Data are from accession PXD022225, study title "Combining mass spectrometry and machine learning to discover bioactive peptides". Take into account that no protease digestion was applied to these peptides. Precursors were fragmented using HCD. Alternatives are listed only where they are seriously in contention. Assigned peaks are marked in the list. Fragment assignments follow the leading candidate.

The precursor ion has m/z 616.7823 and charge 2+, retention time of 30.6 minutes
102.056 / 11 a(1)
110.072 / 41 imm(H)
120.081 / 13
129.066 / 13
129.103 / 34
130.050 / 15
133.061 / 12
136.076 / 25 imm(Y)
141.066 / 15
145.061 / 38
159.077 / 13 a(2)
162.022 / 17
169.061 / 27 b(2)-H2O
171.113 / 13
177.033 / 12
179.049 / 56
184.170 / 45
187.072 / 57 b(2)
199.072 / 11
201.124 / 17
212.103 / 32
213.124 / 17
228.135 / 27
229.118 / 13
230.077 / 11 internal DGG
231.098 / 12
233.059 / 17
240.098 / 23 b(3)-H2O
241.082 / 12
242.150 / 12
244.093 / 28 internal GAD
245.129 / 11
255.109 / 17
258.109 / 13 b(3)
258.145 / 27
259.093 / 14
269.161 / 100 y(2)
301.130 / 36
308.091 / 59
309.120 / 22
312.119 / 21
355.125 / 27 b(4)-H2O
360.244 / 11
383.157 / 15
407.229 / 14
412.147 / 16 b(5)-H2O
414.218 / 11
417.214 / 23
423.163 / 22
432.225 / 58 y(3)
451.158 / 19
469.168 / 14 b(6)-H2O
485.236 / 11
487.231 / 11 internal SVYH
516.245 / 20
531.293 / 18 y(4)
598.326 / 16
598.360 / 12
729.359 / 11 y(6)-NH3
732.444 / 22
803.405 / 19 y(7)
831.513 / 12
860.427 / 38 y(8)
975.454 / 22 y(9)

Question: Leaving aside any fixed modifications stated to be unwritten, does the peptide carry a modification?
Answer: No, none to report.

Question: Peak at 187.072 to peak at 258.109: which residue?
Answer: gap=71.037; residue=alanine (A); residue mass=71.037

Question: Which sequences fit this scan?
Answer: EGADGGQSVYHI, 0.99

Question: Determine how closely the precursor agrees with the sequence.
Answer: Theoretical m/z = 616.7807, thus error = +2.5 ppm.

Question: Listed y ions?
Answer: y2, y3, y4, y7, y8 and y9.

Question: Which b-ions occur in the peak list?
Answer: b2 and b3.